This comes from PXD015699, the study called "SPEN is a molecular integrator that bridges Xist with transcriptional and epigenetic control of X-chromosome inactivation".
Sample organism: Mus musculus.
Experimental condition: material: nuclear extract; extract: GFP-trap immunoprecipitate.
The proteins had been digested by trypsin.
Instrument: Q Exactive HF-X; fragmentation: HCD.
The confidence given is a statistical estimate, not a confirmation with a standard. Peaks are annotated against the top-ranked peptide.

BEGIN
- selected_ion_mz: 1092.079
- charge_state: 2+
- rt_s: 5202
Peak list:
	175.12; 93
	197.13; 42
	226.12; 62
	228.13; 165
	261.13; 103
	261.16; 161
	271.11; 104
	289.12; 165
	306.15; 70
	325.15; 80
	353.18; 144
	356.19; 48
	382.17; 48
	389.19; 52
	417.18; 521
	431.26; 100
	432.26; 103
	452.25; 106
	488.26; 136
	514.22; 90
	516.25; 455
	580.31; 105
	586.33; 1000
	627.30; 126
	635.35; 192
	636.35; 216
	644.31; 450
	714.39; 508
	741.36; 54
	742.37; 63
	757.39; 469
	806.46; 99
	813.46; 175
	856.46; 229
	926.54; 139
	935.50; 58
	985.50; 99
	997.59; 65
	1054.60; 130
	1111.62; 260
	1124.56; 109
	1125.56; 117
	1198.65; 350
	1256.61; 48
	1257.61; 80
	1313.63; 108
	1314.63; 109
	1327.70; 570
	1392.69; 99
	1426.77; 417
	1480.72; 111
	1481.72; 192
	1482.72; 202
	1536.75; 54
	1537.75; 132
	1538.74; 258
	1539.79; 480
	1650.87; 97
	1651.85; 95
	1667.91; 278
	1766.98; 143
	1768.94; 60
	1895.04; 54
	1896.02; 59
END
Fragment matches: b5 at 586.33, y8 at 856.46, b9 at 985.50, y10 at 1111.62, y11 at 1198.65, b12 at 1327.70
Peptide matches: {"LPLDFSNTPSRVENANLPAK": 0.35}
Precursor neutral mass: 2182.143 Da